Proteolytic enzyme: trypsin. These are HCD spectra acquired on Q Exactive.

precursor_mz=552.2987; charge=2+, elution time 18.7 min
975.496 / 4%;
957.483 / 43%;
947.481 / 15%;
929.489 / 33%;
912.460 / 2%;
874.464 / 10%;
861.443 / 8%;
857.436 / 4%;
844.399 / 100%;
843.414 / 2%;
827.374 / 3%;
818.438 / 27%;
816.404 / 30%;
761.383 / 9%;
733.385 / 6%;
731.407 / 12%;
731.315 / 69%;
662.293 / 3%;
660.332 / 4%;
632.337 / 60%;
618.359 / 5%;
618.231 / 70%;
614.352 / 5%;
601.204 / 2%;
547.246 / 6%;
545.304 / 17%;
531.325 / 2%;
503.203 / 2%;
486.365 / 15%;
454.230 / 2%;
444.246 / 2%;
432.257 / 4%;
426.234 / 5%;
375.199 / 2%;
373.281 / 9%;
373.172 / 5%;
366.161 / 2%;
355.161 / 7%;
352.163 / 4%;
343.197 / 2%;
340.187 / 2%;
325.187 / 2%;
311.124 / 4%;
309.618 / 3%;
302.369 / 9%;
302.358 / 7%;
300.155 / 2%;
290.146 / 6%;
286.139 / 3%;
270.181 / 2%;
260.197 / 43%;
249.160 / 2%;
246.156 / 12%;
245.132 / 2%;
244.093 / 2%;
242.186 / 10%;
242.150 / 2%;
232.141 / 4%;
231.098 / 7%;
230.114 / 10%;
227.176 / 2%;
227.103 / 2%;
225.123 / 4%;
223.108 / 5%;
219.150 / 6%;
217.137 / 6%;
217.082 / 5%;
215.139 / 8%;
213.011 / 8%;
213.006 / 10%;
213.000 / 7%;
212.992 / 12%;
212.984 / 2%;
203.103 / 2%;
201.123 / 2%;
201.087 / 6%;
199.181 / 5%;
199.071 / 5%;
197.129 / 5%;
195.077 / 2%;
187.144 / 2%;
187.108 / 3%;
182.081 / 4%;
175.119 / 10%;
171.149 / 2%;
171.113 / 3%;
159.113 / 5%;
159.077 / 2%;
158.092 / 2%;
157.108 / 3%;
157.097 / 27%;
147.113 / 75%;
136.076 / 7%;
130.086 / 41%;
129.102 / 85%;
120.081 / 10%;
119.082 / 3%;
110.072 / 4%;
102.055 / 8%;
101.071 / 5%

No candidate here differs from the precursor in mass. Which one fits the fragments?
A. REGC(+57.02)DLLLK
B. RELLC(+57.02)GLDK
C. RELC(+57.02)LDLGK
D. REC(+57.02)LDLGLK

Option A: REGC(+57.02)DLLLK.

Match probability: 0.99
Ion assignments: 102.055 (Imm-E); 129.102 (y1-H2O); 130.086 (y1-NH3); 147.113 (y1); 199.181 (int LL-CO); 227.176 (int LL); 242.186 (y2-H2O); 260.197 (y2); 309.618 (b5(2+)); 366.161 (b6(2+)); 373.281 (y3); 486.365 (y4); 503.203 (b4); 601.204 (b5-NH3); 618.231 (b5); 731.315 (b6); 816.404 (a7); 818.438 (y7); 827.374 (b7-NH3); 844.399 (b7); 929.489 (a8); 947.481 (y8); 957.483 (b8)